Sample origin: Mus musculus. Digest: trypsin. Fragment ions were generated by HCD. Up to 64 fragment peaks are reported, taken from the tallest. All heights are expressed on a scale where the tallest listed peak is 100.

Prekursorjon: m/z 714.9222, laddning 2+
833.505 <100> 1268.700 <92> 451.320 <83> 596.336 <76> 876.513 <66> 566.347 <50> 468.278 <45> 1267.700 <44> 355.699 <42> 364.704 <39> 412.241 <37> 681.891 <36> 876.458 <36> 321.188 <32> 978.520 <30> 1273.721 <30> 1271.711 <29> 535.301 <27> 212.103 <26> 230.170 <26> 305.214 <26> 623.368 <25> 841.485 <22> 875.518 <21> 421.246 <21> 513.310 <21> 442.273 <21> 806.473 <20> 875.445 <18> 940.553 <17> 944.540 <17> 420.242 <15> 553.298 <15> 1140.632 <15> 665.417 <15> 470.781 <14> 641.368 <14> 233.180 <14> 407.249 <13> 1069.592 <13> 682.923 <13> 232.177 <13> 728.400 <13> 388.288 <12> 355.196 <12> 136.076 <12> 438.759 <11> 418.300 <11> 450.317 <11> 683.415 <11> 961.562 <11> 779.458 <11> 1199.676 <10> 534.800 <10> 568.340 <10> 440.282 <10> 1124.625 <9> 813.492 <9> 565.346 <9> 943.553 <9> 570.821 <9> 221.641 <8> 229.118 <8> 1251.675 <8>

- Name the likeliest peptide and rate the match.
  (tmtpro)-YQPLGDK(tmtpro) (very strong, 98%)

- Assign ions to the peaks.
  136.076 = imm(Y), 305.214 = whole tag, 440.282 = a1, 451.320 = y1, 468.278 = b1, 566.347 = y2, 568.340 = a2, 596.336 = b2, 623.368 = y3, 806.473 = b4, 833.505 = y5, 943.553 = y6-H2O, 944.540 = y6-NH3, 961.562 = y6, 978.520 = b6

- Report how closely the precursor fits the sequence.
  Computed m/z 714.9208, giving +2.0 ppm error.

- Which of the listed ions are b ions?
  b1, b2, b4 and b6.

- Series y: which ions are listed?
  y1, y2, y3, y5 and y6.

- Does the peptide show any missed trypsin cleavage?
  None.